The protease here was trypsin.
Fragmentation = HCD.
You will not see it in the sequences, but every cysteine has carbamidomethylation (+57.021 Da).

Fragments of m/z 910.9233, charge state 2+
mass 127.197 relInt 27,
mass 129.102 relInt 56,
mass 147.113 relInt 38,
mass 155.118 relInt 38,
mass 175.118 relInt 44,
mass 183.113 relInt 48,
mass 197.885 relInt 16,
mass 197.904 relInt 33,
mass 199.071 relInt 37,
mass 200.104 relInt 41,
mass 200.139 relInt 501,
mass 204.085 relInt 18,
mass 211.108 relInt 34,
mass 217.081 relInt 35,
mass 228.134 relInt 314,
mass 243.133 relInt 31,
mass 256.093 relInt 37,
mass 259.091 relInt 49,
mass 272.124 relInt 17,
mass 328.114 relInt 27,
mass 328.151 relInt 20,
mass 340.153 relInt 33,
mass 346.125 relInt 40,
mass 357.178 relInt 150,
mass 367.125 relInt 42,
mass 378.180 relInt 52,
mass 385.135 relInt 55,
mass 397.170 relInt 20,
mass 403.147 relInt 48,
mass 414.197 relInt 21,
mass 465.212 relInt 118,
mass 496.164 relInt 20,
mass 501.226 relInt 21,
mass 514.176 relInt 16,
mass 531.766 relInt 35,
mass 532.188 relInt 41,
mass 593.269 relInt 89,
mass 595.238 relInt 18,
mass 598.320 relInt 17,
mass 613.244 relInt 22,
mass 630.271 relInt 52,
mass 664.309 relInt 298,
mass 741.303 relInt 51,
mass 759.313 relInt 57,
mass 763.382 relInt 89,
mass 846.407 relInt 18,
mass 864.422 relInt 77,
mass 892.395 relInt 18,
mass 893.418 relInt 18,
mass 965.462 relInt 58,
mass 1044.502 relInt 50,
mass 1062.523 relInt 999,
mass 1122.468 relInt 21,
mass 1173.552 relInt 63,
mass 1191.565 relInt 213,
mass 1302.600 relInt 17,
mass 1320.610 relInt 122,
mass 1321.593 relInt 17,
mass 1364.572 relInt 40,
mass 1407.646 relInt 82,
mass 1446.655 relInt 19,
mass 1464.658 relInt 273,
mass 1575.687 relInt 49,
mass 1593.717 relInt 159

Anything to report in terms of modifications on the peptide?
None.

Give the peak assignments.
147.113	y1 +K
378.180	y3 +CA
465.212	y4 +S
593.269	y5 +Q
664.309	y6 +A
763.382	y7 +V
864.422	y8 +T
965.462	y9 +T
1062.523	y10 +P
531.766	y10++
1191.565	y11 +E
1320.610	y12 +E
1407.646	y13 +S
1464.658	y14 +G
1593.717	y15 +E
228.134	b2 +NI
357.178	b3 +E
414.197	b4 +G
501.226	b5 +S
630.271	b6 +E
759.313	b7 +E
129.102	y1-H2O
846.407	y8-H2O
1044.502	y10-H2O
1173.552	y11-H2O
1302.600	y12-H2O
1446.655	y14-H2O
1575.687	y15-H2O
211.108	b2-NH3
340.153	b3-NH3
397.170	b4-NH3
613.244	b6-NH3
741.303	b7-H2O
200.139	a2
199.071	int SE-H2O
200.104	int AQ
217.081	int SE
243.133	int IE
259.091	int EE
328.114	int SEE-H2O
328.151	int EPT
346.125	int SEE
403.147	int EGSE
598.320	int PTTVAQ

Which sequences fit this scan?
NIEGSEEPTTVAQSCAK 99%

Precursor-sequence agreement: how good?
Error in ppm: +3.4 (calculated m/z 910.9202).

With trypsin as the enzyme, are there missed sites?
Count: 0.